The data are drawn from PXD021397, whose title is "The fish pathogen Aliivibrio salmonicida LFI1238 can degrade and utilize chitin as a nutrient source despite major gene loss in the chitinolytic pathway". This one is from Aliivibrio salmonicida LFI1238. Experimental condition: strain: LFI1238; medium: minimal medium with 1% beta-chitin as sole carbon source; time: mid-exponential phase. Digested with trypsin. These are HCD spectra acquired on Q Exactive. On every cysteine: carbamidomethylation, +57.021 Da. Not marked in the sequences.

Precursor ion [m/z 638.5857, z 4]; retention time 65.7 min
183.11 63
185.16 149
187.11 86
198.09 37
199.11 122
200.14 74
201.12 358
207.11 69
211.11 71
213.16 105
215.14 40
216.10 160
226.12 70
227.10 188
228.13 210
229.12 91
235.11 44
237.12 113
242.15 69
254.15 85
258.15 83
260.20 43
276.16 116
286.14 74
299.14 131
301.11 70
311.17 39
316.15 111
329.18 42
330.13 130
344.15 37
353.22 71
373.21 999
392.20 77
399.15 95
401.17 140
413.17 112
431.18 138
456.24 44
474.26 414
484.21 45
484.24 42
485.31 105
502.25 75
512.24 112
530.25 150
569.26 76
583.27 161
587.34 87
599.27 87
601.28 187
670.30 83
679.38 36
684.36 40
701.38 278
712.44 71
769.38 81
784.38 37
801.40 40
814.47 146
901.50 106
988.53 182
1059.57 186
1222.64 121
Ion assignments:
276.16  y2
373.21  y3
187.11  y3^2
474.26  y4
587.34  y5
701.38  y6
814.47  y7
901.50  y8
988.53  y9
1059.57  y10
1222.64  y11
201.12  b2
316.15  b3
431.18  b4
530.25  b5
601.28  b6
801.40  b8
258.15  y2-H2O
456.24  y4-H2O
229.12  y4-NH3^2
684.36  y6-NH3
183.11  b2-H2O
413.17  b4-H2O
512.24  b5-H2O
583.27  b6-H2O
502.25  a5
185.16  VI-CO internal
198.09  NT-H2O internal
199.11  TP internal
200.14  IN-CO internal
207.11  YA-CO internal
213.16  VI internal
215.14  LT internal
216.10  NT internal
227.10  PE internal
228.13  IN internal
235.11  YA internal
286.14  DVA internal
311.17  INT-H2O internal
329.18  INT internal
330.13  DDV internal
344.15  LDD internal
401.17  DDVA internal
Top candidate: SLDDVALSVINTTYASSLNLTPEK
Certainty: 0.99
Calculated monoisotopic mass: 2550.3065 Da; Precursor mass error: +2.8 ppm; Bond coverage: 16 of 23; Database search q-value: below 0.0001; Order not fixed by the main ion series: S1-L2, L7-S8, V9-T13, E23-K24